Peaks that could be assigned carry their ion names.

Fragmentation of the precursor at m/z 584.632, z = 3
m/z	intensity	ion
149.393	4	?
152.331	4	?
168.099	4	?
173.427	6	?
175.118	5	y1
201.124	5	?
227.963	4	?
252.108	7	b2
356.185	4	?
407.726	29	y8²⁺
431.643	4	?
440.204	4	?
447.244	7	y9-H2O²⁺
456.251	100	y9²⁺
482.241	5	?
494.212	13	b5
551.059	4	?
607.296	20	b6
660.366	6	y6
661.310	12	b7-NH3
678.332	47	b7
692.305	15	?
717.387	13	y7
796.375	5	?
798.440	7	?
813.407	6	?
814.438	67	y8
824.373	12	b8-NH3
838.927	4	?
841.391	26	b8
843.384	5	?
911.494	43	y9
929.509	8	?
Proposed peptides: {"NHGANLAYPPGSTSPIR": "near certain"}
Molecular formula: C76H118N24O24
Monoisotopic mass: 1750.8751 Da
Bond coverage: 9 of 16
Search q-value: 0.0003
Source protein: Basement membrane-specific heparan sulfate proteoglycan core protein (Hspg2, E9PZ16)
Position in protein: 2328-2344
Taxon: Mus musculus
Observed mass: 1750.874 Da

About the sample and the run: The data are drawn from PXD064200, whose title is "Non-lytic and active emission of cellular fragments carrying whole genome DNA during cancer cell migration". Organism(s): Mus musculus. Digested with trypsin. Acquisition instrument: Orbitrap Fusion.